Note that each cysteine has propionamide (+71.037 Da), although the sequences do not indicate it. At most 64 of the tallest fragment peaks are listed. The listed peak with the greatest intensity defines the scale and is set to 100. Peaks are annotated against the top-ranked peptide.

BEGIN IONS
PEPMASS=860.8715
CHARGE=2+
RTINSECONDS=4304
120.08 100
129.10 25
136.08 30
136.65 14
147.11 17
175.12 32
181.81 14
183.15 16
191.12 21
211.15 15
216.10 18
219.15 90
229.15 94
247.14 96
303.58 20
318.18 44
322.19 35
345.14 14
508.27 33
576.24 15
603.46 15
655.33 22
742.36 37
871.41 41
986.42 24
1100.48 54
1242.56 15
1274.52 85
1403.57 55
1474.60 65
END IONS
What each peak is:
m/z 175.12: y1+ +R
m/z 322.19: y2+ +F
m/z 508.27: y3+ +W
m/z 655.33: y4+ +F
m/z 742.36: y5+ +S
m/z 871.41: y6+ +E
m/z 986.42: y7+ +D
m/z 1100.48: y8+ +N
m/z 1274.52: y9+ +C
m/z 1403.57: y10+ +E
m/z 1474.60: y11+ +A
m/z 247.14: b2+ +VF
m/z 318.18: b3+ +A
m/z 219.15: a2+
m/z 120.08: immonium F
Best match: VFAECNDESFWFR
Probability: 99%
Modified residues: only the fixed ones | Error: -3.9 ppm | Cleavages seen: 11 of 12 | Precursor neutral mass: 1719.728 Da | Residues the ladder does not order: V1-F2

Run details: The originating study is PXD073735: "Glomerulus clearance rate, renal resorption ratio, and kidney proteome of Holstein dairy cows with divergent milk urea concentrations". The specimen is from Bos taurus. Experimental condition: strain: German Holstein; material: kidney cortex and medulla; medium: total mixed ration, 15% crude protein. Digestion was done with trypsin. The measurements were made on Q Exactive HF.